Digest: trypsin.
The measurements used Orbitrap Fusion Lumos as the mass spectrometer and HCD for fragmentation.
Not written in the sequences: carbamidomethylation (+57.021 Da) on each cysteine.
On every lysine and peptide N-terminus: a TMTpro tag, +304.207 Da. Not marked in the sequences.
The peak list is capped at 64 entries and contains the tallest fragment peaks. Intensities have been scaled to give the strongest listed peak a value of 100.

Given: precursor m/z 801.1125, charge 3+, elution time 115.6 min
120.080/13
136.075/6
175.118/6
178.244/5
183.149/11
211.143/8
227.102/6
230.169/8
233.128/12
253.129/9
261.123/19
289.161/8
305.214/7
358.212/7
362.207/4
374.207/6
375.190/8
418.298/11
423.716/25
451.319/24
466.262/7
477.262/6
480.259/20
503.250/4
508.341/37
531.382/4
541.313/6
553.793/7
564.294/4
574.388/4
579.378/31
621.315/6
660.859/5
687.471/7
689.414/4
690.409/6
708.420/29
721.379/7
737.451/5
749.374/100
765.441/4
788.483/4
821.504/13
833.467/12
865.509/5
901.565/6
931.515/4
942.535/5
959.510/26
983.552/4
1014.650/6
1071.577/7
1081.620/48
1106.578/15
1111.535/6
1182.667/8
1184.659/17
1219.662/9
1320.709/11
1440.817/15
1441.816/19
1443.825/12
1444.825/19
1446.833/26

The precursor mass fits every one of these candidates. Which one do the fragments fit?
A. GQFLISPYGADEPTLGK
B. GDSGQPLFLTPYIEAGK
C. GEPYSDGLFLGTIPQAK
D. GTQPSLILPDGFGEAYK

B, namely GDSGQPLFLTPYIEAGK. Ion types: b and y; matched: 2 for A, 16 for B, 1 for C and 1 for D.

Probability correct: 99%
Peaks accounted for: 451.319 -> y1, 508.341 -> y2, 579.378 -> y3, 708.420 -> y4, 821.504 -> y5, 1081.620 -> y7, 541.313 -> y7++, 1182.667 -> y8, 477.262 -> b2, 564.294 -> b3, 621.315 -> b4, 749.374 -> b5, 959.510 -> b7, 1106.578 -> b8, 1219.662 -> b9, 1320.709 -> b10, 690.409 -> y4-H2O, 721.379 -> a5, 931.515 -> a7, 183.149 -> int(PL-CO), 211.143 -> int(PL), 233.128 -> int(PY-CO), 261.123 -> int(PY), 358.212 -> int(PLF), 362.207 -> int(FLT), 374.207 -> int(PYI), 503.250 -> int(PYIE), 120.080 -> Imm-F, 136.075 -> Imm-Y, 305.214 -> intact tag